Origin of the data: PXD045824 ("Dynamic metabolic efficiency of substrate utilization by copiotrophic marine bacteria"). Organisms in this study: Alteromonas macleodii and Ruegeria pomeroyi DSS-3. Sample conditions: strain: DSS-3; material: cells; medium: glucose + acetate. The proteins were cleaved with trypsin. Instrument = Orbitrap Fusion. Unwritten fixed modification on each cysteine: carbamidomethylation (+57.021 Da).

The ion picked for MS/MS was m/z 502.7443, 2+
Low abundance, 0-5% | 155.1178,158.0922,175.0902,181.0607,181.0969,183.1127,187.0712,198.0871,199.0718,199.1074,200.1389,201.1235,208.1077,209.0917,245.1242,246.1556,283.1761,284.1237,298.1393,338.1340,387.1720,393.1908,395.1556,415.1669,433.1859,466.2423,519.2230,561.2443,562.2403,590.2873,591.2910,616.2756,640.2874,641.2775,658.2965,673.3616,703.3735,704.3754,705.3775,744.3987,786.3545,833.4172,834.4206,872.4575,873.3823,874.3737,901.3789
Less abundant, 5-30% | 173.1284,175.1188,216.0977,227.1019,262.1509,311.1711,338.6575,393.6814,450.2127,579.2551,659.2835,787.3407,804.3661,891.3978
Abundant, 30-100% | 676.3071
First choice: ISQPEGMSR
Assignment confidence: very strong, 99%
Also possible: n/a
Modifications: none; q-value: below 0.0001; Protein: Protein translocase subunit SecD (secD, Q5LR11); Residues: 128-136; Observed mass: 1003.474 Da; Residues the ladder does not order: none
Marked peaks:
ion	m/z
y1-NH3	158.09
a2	173.13
y1	175.12
b2-H2O	183.11
internal EG	187.07
internal SQ-H2O	198.09
internal PE-CO	199.11
b2	201.12
internal PE-H2O	209.09
internal SQ	216.10
internal PE	227.10
y2-NH3	245.12
y2	262.15
internal PEG	284.12
b3-H2O	311.17
y6++	338.66
y3	393.19
y7-H2O++	393.68
internal PEGM	415.17
y4-NH3	433.19
y4	450.21
y5-H2O	561.24
y5	579.26
y6-H2O	658.30
y6-NH3	659.28
y6	676.31
y7-H2O	786.35
y7-NH3	787.34
y7	804.37
y8-H2O	873.38
y8-NH3	874.37
y8	891.40